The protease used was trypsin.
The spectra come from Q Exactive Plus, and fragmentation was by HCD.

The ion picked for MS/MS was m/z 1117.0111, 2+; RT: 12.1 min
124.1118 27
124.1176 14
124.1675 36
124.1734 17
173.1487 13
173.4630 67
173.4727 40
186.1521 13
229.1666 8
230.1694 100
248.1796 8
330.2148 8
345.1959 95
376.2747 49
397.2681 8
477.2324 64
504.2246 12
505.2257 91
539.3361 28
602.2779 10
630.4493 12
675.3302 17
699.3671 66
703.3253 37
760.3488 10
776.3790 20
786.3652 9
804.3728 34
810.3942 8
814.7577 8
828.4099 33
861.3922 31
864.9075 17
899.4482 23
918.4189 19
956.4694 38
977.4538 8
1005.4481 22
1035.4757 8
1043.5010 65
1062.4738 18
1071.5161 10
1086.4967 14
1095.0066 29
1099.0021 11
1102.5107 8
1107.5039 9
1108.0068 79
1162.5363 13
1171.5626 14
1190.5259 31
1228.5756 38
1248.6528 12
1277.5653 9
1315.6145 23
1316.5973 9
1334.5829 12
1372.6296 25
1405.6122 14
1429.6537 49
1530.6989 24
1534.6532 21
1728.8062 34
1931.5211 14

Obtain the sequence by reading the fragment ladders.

The neutral mass of the precursor (m/z 1117.0111, 2+) is 2232.008 Da.

Here is the y series, read from the C-terminus and starting from water plus a proton (19.018):
y1 376.2747: +357.2569 = K(+229.16)
y2 539.3361: +163.0614 = Y
y3 699.3671: +160.0310 = C(+57.02)
y4 828.4099: +129.0428 = E
y5 899.4482: +71.0383 = A
y6 956.4694: +57.0212 = G
y7 1043.5010: +87.0316 = S
y8 1171.5626: +128.0616 = Q
y9 1228.5756: +57.0130 = G
y10 1315.6145: +87.0389 = S
y11 1372.6296: +57.0151 = G
y12 1429.6537: +57.0241 = G
y13 1530.6989: +101.0452 = T
y15 1728.8062: +198.1073 = tentatively P + T, order unknown
Going from the last y ion to the whole peptide (MH+): 504.21 = tentatively C(+57.02) + D, after taking off the terminal +229.16, order unknown

b fragments, read from the N-terminus, starting with one proton (1.007):
b1 345.1959: +344.1886 = D with the terminal +229.16
b2 505.2257: +160.0298 = C(+57.02)
b3 602.2779: +97.0522 = P
b4 703.3253: +101.0474 = T
b5 804.3728: +101.0475 = T
b6 861.3922: +57.0194 = G
b7 918.4189: +57.0267 = G
b8 1005.4481: +87.0292 = S
b9 1062.4738: +57.0257 = G
b10 1190.5259: +128.0521 = Q
b11 1277.5653: +87.0394 = S
b12 1334.5829: +57.0176 = G
b13 1405.6122: +71.0293 = A
b14 1534.6532: +129.0410 = E
Gap from the last b ion to MH+ - H2O: 680.35 = a gap (residues unknown)

The matched peptide is [TMT6plex]-DC[Carbamidomethyl]PTTGGSGQSGAEC[Carbamidomethyl]YK[TMT6plex], calculated mass 2232.019 Da.

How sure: firm
Fragment ions: 230.1694 = tag ion, 345.1959 = b1, 376.2747 = y1, 477.2324 = a2, 505.2257 = b2, 539.3361 = y2, 602.2779 = b3, 675.3302 = a4, 699.3671 = y3, 703.3253 = b4, 776.3790 = a5, 786.3652 = b5-H2O, 804.3728 = b5, 810.3942 = y4-H2O, 828.4099 = y4, 861.3922 = b6, 864.9075 = y15++, 899.4482 = y5, 918.4189 = b7, 956.4694 = y6, 977.4538 = a8, 1005.4481 = b8, 1043.5010 = y7, 1062.4738 = b9, 1108.0068 = precursor-H2O++, 1162.5363 = a10, 1171.5626 = y8, 1190.5259 = b10, 1228.5756 = y9, 1277.5653 = b11, 1315.6145 = y10, 1334.5829 = b12, 1372.6296 = y11, 1405.6122 = b13, 1429.6537 = y12, 1530.6989 = y13, 1534.6532 = b14, 1728.8062 = y15